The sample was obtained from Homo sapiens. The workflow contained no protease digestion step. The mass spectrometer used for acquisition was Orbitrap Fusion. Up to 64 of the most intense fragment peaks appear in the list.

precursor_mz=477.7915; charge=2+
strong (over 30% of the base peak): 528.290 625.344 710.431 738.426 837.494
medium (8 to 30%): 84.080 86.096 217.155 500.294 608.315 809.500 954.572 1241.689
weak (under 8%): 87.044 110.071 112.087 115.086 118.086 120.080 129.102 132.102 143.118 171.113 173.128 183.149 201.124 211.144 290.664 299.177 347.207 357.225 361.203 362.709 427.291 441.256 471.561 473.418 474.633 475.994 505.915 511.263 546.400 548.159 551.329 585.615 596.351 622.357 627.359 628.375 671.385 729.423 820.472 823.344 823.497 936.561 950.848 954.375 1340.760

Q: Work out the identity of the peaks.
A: 738.426 b7; 837.494 b8; 710.431 a7; 528.290 b5; 625.344 b6; 954.572 precursor; 809.500 a8; 86.096 imm(L/I); 217.155 y2; 608.315 b6-NH3; 500.294 a5; 820.472 b8-NH3; 173.128 a2; 118.086 y1; 183.149 int PL-CO; 511.263 b5-NH3; 361.203 b7-NH3^2; 201.124 b2; 441.256 int LRGN; 427.291 y4; 112.087 imm(R-NH3); 357.225 b3; 211.144 int PL

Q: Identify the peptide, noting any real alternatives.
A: SLRGNPLVV (very high, 99%)

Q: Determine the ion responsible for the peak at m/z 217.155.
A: It is y2 at m/z 217.155: the last 2 residues (VV), charge 1+.

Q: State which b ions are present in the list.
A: b2, b3, b5, b6, b7 and b8.

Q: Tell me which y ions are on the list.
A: y1, y2 and y4.

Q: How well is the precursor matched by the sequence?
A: m/z (calc) = 477.7902; error = +2.8 ppm.